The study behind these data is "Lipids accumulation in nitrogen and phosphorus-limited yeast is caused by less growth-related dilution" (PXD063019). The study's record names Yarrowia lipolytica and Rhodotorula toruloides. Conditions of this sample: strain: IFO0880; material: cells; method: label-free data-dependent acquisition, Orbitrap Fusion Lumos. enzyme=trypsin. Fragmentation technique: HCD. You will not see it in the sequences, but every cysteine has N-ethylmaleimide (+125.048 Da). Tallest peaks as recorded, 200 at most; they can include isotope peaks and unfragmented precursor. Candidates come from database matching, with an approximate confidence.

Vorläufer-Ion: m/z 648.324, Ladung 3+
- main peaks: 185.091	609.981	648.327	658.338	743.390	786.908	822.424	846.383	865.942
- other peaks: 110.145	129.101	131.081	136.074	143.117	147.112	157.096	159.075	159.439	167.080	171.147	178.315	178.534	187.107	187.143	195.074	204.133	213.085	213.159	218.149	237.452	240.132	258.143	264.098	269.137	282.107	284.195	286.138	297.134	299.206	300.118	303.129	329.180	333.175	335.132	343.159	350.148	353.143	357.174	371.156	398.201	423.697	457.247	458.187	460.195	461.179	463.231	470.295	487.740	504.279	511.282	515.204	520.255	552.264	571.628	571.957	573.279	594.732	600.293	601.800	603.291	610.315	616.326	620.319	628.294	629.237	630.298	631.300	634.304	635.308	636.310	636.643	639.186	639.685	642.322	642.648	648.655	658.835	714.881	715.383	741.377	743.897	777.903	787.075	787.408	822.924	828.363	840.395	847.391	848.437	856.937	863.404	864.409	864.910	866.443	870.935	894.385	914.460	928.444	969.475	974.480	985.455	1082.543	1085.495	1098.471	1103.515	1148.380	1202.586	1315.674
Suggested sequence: DPSASGILVEKPDATEDAK
How sure: very strong, 99%
Mods: none | Backbone bonds with an ion: 15 of 18 | Residues the ladder does not order: P12-D13, A14-E16
Peak identities: 129.10 -> y(1)-H2O | 131.08 -> SA-CO internal | 147.11 -> y(1) | 159.08 -> SA internal | 185.09 -> a(2) | 195.07 -> b(2)-H2O | 213.09 -> b(2) | 213.16 -> LV internal | 218.15 -> y(2) | 240.13 -> EK-H2O internal | 258.14 -> EK internal | 282.11 -> b(3)-H2O | 284.20 -> GIL internal | 300.12 -> b(3) | 303.13 -> SASG internal | 329.18 -> ASGI internal | 333.18 -> y(3) | 343.16 -> a(4) | 353.14 -> b(4)-H2O | 371.16 -> b(4) | 423.70 -> y(8)²⁺ | 458.19 -> b(5) | 470.30 -> LVEK internal | 487.74 -> y(9)²⁺ | 515.20 -> b(6) | 552.26 -> y(10)²⁺ | 600.29 -> a(7) | 601.80 -> y(11)²⁺ | 609.98 -> y(18)³⁺ | 610.32 -> y(18)³⁺ M+1 | 628.29 -> b(7) | 629.24 -> PDATED internal | 634.30 -> y(6) | 635.31 -> y(6) M+1 | 636.31 -> y(6) M+2 | 642.32 -> prec-H2O³⁺ | 642.65 -> prec-NH3³⁺ | 648.33 -> prec³⁺ | 658.34 -> y(12)²⁺ | 658.84 -> y(12)²⁺ M+1 | 714.88 -> y(13)²⁺ | 715.38 -> y(13)²⁺ M+1 | 741.38 -> b(8) | 743.39 -> y(14)²⁺ | 743.90 -> y(14)²⁺ M+1 | 777.90 -> y(15)-H2O²⁺ | 786.91 -> y(15)²⁺ | 787.41 -> y(15)²⁺ M+1 | 822.42 -> y(16)²⁺ | 822.92 -> y(16)²⁺ M+1 | 828.36 -> y(8)-H2O | 846.38 -> y(8) | 847.39 -> y(8) M+1 | 856.94 -> y(17)-H2O²⁺ | 863.40 -> b(17)²⁺ | 865.94 -> y(17)²⁺ | 866.44 -> y(17)²⁺ M+1 | 914.46 -> y(18)²⁺ | 969.48 -> b(10) | 974.48 -> y(9) | 1085.50 -> y(10)-H2O | 1103.52 -> y(10) | 1202.59 -> y(11) | 1315.67 -> y(12)